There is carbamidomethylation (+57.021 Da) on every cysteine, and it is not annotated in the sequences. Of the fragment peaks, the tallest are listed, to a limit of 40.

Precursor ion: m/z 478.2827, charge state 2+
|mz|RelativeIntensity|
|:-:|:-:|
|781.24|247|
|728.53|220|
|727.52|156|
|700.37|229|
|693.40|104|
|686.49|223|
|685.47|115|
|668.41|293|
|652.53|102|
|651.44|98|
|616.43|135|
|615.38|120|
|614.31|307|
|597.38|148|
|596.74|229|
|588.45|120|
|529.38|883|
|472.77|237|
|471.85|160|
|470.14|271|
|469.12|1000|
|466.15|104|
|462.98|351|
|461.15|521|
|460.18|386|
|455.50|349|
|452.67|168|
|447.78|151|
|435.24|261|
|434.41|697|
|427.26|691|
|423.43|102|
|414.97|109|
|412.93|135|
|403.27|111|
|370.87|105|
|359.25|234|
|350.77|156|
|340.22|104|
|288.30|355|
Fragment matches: 288.30: y2 | 529.38: y4 | 616.43: y5 | 340.22: b3 | 427.26: b4 | 668.41: b6 | 651.44: b6-17 | 469.12: precursor-18(2+)
Top candidate: IP(+15.99)P(+15.99)SKP(+15.99)LR
Probability: 40%
Other candidates: nothing close
Observed mass: 954.551 Da

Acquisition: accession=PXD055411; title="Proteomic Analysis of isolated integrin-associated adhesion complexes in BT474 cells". In terms of species, the sample is from Homo sapiens. Sample conditions: strain: BT474; material: isolated integrin-associated adhesion complexes. The mass spectrometer used for acquisition was LTQ FT. Fragment masses are of low resolution, good to about 0.5 m/z.